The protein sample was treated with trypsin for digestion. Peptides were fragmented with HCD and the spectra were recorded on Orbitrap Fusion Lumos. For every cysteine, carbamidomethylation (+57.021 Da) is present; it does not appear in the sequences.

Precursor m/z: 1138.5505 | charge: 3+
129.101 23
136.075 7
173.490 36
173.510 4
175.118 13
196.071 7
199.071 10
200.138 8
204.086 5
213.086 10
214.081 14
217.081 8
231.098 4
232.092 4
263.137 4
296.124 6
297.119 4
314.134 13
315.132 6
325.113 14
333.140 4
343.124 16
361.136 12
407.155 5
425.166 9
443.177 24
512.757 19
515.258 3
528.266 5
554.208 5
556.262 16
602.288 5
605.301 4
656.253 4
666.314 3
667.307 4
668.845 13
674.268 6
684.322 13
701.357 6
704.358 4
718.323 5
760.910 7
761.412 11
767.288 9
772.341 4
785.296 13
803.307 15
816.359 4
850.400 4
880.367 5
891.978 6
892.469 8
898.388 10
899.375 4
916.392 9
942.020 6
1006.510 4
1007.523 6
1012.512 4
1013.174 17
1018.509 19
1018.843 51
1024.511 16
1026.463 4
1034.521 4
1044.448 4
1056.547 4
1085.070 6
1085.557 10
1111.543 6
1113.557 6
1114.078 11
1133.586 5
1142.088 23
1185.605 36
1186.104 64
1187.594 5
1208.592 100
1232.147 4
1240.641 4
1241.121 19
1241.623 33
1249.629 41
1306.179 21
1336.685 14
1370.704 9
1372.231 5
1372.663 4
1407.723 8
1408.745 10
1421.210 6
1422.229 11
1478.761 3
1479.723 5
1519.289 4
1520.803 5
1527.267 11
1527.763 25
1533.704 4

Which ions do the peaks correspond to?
{"immonium Y": 136.08, "y1": 175.12, "internal SE-H2O": 199.07, "internal AK": 200.14, "internal PD": 213.09, "b3-H2O": 214.08, "internal SE": 217.08, "internal TE": 231.10, "b3": 232.09, "internal VY": 263.14, "internal SEP-H2O": 296.12, "internal SEP": 314.13, "a4": 333.14, "b4-H2O": 343.12, "b4": 361.14, "internal EPDT": 443.18, "y10^2": 512.76, "y5": 515.26, "y11^2": 556.26, "y6": 602.29, "b7-H2O": 656.25, "y13^2": 668.85, "b7": 674.27, "y7-NH3": 684.32, "y7": 701.36, "y14^2": 704.36, "y15^2": 760.91, "y15^2 13C": 761.41, "b8-H2O": 785.30, "b8": 803.31, "y17^2": 891.98, "b9-H2O": 898.39, "b9": 916.39, "y10-H2O": 1006.51, "y10": 1024.51, "b10": 1044.45, "y20^2": 1056.55, "y21^2": 1085.07, "y11": 1111.54, "y22^2": 1113.56, "y23-NH3^2": 1133.59, "y23^2": 1142.09, "y24^2": 1185.61, "y24^2 13C": 1186.10, "y12": 1208.59, "y25-H2O^2": 1240.64, "y25-NH3^2": 1241.12, "y25-NH3^2 13C": 1241.62, "y25^2": 1249.63, "y26^2": 1306.18, "y13": 1336.69, "y27^2": 1370.70, "y14": 1407.72, "y28^2": 1421.21, "y15": 1520.80, "y30^2": 1527.27, "y30^2 13C": 1527.76}

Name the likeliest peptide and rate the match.
* GSSEPDTEIQSGGGTEVYVLAKPSPPEVSGPADR, probability 99%

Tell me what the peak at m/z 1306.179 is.
m/z 1306.179 corresponds to y26^2, i.e. the last 26 residues (IQSGGGTEVYVLAKPSPPEVSGPADR), charge 2+.

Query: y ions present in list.
y1, y5, y6, y7, y10, y11, y12, y13, y14, y15, y17, y20, y21, y22, y23, y24, y25, y26, y27, y28 and y30.

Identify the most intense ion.
m/z 1208.592, ion y12, the last 12 residues (PSPPEVSGPADR), charge 1+.